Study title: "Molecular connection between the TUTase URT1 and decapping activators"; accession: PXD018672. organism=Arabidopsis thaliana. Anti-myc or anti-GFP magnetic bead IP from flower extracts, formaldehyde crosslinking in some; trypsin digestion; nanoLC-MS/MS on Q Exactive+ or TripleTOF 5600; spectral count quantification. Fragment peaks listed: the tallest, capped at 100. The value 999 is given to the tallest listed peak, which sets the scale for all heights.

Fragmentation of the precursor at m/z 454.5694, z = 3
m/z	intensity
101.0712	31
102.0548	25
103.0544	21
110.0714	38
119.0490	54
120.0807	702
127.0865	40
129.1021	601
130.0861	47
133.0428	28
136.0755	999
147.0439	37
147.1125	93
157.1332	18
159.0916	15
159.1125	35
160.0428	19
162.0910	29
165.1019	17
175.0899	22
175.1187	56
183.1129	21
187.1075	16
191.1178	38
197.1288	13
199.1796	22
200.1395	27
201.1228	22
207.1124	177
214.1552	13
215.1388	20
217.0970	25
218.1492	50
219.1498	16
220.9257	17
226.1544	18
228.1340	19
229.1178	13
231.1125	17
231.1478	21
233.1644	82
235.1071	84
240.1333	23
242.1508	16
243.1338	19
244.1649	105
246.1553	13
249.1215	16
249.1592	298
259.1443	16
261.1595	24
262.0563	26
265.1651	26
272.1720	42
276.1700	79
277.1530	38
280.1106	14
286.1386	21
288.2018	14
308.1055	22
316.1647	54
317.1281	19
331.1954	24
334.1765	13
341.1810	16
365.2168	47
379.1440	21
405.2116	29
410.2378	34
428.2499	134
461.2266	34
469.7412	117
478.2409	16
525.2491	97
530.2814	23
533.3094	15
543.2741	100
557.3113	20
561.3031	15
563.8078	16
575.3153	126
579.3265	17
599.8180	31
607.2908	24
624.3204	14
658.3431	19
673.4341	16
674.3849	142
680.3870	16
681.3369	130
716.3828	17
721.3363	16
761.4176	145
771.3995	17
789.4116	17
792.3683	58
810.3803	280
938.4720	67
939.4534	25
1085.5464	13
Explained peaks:
- 147.1125: y1 +K
- 218.1492: y2 +A
- 365.2168: y3 +F
- 183.1129: y3++
- 525.2491: y4 +C[+57.0215]
- 624.3204: y5 +V
- 810.3803: y7 +EG
- 938.4720: y8 +K
- 469.7412: y8++
- 1085.5464: y9 +F
- 543.2741: y9++
- 599.8180: y10++ +L
- 277.1530: b2 +YL
- 341.1810: b5++ +FKE
- 129.1021: y1-H2O
- 130.0861: y1-NH3
- 200.1395: y2-H2O
- 201.1228: y2-NH3
- 607.2908: y5-NH3
- 792.3683: y7-H2O
- 461.2266: y8-NH3++
- 259.1443: b2-H2O
- 249.1592: a2
- 233.1644: int(LF-CO)
- 261.1595: int(LF)
- 276.1700: int(FK)
- 280.1106: int(C[+57.0215]F-CO)
- 286.1386: int(EGV)
- 308.1055: int(C[+57.0215]F)
- 317.1281: int(GVC[+57.0215])
- 379.1440: int(C[+57.0215]FA)
- 405.2116: int(FKE)
- 102.0548: immonium E
- 120.0807: immonium F
- 133.0428: immonium C(cam)
- 136.0755: immonium Y
- 219.1498: y2 isotope
Proposed peptides: {"YLFKEGVC[+57.0215]FAK": "high"}
Elemental formula: C65H96N14O16S
Calculated mass: 1360.6849 Da
Error: +1.0 ppm
Explained intensity: 64%
Neutral mass: 1360.686 Da
Residues whose order the peaks leave open: none